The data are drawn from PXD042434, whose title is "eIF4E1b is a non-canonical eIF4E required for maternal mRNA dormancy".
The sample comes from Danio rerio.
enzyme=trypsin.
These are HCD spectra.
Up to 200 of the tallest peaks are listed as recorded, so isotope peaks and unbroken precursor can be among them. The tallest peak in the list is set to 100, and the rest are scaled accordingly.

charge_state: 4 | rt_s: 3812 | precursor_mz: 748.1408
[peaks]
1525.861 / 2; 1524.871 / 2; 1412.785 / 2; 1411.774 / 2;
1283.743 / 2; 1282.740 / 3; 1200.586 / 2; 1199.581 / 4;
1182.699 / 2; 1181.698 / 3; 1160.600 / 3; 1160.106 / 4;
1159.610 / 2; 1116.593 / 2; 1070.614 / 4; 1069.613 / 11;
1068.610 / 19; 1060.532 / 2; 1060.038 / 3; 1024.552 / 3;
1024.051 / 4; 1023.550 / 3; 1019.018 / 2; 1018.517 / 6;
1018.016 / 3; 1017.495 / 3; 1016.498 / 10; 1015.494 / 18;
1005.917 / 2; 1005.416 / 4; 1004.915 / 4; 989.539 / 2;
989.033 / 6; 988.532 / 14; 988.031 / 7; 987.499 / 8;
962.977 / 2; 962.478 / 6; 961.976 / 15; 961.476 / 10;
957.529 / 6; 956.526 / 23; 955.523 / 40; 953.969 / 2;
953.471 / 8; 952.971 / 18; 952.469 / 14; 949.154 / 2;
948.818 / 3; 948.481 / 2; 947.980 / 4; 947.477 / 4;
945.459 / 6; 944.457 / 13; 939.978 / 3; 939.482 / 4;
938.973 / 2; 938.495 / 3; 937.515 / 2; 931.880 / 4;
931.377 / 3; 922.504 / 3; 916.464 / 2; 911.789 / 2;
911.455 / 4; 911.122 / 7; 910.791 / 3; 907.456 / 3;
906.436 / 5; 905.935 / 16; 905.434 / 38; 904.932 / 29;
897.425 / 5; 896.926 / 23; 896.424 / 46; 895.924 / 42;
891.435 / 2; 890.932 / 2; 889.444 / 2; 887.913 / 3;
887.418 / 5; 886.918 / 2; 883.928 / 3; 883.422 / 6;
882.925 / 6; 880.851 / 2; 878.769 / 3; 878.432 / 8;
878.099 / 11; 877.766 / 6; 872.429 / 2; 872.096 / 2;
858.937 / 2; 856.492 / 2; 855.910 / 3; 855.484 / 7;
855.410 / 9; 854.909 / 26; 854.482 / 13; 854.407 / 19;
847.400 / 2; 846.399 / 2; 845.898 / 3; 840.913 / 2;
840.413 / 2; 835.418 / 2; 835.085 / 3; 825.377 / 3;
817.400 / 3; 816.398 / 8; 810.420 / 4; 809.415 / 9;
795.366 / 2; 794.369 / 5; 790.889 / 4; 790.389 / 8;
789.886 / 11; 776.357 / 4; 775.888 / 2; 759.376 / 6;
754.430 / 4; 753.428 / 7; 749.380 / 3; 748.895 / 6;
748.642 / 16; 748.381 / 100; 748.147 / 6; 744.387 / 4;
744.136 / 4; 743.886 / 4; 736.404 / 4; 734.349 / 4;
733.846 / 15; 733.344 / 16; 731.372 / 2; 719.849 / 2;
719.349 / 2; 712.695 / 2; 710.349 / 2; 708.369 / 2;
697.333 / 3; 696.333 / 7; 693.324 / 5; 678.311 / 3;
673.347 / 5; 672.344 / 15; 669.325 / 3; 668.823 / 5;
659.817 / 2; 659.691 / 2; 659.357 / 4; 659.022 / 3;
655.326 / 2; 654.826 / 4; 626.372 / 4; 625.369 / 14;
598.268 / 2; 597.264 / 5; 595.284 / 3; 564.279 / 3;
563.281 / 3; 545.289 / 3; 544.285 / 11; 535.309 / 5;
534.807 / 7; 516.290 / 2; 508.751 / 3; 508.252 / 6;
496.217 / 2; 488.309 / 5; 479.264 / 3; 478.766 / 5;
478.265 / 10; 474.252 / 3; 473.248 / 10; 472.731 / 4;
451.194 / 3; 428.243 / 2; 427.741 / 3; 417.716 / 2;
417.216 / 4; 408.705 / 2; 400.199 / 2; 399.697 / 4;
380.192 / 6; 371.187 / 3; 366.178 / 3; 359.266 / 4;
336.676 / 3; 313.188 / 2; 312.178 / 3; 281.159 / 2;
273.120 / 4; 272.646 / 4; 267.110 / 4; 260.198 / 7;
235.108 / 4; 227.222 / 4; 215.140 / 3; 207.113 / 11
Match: RTSQAQSGQAPSHELETIITTQHEVLK
Assignment confidence: 99%
Runners-up: none in contention
PTMs: none | Molecular formula: C126H209N39O45 | Calculated mass: 2988.5265 Da | Intensity explained: 74% | Cleavages seen: 21 of 26 | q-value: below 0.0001 | Protein's organism: Danio rerio | Observed mass: 2988.534 Da | Order taken from the database: R1-Q4, P11-S12, L26-K27
Annotation: {"260.198": "y2", "359.266": "y3", "488.309": "y4", "625.369": "y5", "313.188": "y5^2", "753.428": "y6", "854.482": "y7", "427.741": "y7^2", "955.523": "y8", "478.265": "y8^2", "1068.610": "y9", "534.807": "y9^2", "1181.698": "y10", "1282.740": "y11", "1411.774": "y12", "1524.871": "y13", "988.031": "y17^2", "659.022": "y17^3", "1023.550": "y18^2", "1159.610": "y21^2", "473.248": "b4", "544.285": "b5", "272.646": "b5^2", "672.344": "b6", "336.676": "b6^2", "759.376": "b7", "380.192": "b7^2", "816.398": "b8", "408.705": "b8^2", "944.457": "b9", "472.731": "b9^2", "1015.494": "b10", "508.252": "b10^2", "1199.581": "b12", "668.823": "b13^2", "733.344": "b14^2", "789.886": "b15^2", "854.407": "b16^2", "904.932": "b17^2", "961.476": "b18^2", "1018.016": "b19^2", "712.695": "b20^3", "877.766": "b24^3", "910.791": "b25^3", "736.404": "y6-NH3", "937.515": "y8-H2O", "938.495": "y8-NH3", "371.187": "b7-H2O^2", "399.697": "b8-H2O^2", "659.817": "b13-H2O^2", "845.898": "b16-NH3^2", "895.924": "b17-H2O^2", "952.469": "b18-H2O^2", "516.290": "a5", "916.464": "a9", "987.499": "a10", "743.886": "parent-NH3^4", "215.140": "int TI", "267.110": "int HE", "273.120": "int QSG", "366.178": "int HEV", "451.194": "int PSHE", "479.264": "int HEVL", "496.217": "int TQHE", "564.279": "int PSHEL", "693.324": "int PSHELE", "400.199": "b8-H2O^2 13C", "428.243": "y7^2 13C", "474.252": "b4 13C", "478.766": "y8^2 13C", "508.751": "b10^2 13C", "535.309": "y9^2 13C", "545.289": "b5 13C", "626.372": "y5 13C", "659.357": "y17^3 13C", "659.691": "y17^3 13C2", "669.325": "b13^2 13C", "673.347": "b6 13C", "733.846": "b14^2 13C", "734.349": "b14^2 13C2", "744.136": "parent-NH3^4 13C", "744.387": "parent-NH3^4 13C2", "754.430": "y6 13C", "790.389": "b15^2 13C", "790.889": "b15^2 13C2", "817.400": "b8 13C", "846.399": "b16-NH3^2 13C", "854.909": "b16^2 13C", "855.410": "b16^2 13C2", "855.484": "y7 13C", "855.910": "b16^2 13C3", "856.492": "y7 13C2", "878.099": "b24^3 13C", "878.432": "b24^3 13C2", "878.769": "b24^3 13C3", "896.424": "b17-H2O^2 13C", "896.926": "b17-H2O^2 13C2", "897.425": "b17-H2O^2 13C3", "905.434": "b17^2 13C", "905.935": "b17^2 13C2", "906.436": "b17^2 13C3", "911.122": "b25^3 13C", "911.455": "b25^3 13C2", "911.789": "b25^3 13C3", "945.459": "b9 13C", "952.971": "b18-H2O^2 13C", "953.471": "b18-H2O^2 13C2", "953.969": "b18-H2O^2 13C3", "956.526": "y8 13C", "957.529": "y8 13C2", "961.976": "b18^2 13C", "962.478": "b18^2 13C2", "962.977": "b18^2 13C3", "988.532": "y17^2 13C", "989.033": "y17^2 13C2", "989.539": "y17^2 13C3", "1016.498": "b10 13C", "1017.495": "b10 13C2", "1018.517": "b19^2 13C", "1019.018": "b19^2 13C2", "1024.051": "y18^2 13C", "1024.552": "y18^2 13C2", "1069.613": "y9 13C", "1070.614": "y9 13C2", "1160.106": "y21^2 13C", "1160.600": "y21^2 13C2", "1182.699": "y10 13C", "1200.586": "b12 13C", "1283.743": "y11 13C", "1412.785": "y12 13C"}